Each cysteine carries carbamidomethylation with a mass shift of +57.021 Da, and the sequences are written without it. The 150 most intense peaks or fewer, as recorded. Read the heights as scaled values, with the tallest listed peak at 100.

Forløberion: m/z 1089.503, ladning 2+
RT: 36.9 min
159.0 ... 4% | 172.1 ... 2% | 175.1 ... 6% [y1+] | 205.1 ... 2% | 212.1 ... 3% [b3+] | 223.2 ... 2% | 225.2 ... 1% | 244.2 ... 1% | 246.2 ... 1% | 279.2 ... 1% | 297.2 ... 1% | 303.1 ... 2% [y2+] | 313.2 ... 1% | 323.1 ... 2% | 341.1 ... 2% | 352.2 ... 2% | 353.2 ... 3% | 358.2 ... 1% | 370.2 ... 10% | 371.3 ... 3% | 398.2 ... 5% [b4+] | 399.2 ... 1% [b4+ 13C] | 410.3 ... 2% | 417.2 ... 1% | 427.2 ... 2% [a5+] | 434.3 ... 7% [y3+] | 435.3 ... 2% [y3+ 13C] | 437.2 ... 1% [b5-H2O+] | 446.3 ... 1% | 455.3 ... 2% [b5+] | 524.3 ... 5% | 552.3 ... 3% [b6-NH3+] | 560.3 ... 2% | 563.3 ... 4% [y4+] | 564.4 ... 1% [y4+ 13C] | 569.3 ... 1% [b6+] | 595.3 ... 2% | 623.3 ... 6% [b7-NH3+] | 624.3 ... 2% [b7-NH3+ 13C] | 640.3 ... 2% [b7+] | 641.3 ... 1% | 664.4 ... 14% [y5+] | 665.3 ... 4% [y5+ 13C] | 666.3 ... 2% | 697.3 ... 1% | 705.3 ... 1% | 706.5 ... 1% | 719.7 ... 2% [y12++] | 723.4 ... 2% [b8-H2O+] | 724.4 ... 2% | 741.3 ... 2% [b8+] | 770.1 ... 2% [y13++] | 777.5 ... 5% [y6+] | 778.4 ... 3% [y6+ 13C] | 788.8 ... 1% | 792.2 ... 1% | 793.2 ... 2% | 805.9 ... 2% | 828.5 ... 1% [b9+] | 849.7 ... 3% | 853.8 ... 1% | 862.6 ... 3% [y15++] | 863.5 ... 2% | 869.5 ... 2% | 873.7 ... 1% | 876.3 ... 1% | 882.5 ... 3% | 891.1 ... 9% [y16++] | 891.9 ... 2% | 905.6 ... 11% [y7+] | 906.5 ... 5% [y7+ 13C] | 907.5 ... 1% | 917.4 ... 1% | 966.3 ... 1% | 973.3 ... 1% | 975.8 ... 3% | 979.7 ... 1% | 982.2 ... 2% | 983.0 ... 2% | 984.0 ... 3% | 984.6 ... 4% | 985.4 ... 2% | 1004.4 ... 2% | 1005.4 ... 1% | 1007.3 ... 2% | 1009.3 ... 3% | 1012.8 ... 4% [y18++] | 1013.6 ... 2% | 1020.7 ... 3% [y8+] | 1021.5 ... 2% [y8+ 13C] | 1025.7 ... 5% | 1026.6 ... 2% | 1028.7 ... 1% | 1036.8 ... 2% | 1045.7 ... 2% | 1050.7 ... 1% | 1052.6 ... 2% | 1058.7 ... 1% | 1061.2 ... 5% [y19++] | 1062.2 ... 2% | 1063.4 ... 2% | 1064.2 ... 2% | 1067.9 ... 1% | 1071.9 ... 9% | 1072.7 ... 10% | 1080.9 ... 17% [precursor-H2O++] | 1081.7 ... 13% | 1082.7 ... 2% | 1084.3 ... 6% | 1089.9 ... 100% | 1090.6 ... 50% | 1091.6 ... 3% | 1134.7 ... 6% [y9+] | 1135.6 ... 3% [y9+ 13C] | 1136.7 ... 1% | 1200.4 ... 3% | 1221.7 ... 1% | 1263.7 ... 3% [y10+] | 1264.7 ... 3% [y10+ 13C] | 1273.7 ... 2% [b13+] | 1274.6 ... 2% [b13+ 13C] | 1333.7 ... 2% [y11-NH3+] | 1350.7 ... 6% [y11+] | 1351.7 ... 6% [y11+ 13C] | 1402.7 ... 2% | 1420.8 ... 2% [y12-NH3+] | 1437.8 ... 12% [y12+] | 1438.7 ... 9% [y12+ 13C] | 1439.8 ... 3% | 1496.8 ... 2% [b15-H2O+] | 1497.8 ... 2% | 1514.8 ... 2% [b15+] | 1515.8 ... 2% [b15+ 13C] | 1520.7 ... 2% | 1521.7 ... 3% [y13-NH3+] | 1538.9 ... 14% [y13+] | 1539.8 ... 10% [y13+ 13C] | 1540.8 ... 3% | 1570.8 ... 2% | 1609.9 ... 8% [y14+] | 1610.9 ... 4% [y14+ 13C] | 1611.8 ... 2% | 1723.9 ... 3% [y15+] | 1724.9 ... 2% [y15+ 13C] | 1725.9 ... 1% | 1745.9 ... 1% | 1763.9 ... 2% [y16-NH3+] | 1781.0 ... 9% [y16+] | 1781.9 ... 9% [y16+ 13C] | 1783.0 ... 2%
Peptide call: GPGWGNATSSENDKITEMQR, probability 99%
Modified residues: none
Formula: C89H140N28O34S
Theoretical neutral mass: 2176.9807 Da
Protein match: Uncharacterized protein (Tb10.26.0630, Q389K6)
Location: 240-259
Species: Trypanosoma brucei
Observed mass: 2176.991 Da
Residues the ladder does not order: none

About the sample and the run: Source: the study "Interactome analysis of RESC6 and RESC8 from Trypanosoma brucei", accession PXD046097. Organism: Trypanosoma brucei. Experimental condition: strain: procyclic form 29-13; material: mitochondrial extract; extract: streptavidin pulldown of biotinylated proteins; genotype: RESC8-TurboID, RESC14 RNAi. Digestion of the proteins employed trypsin. Measured on Orbitrap Fusion Lumos (HCD). Fragments were measured at unit resolution, so match them within 0.5 m/z.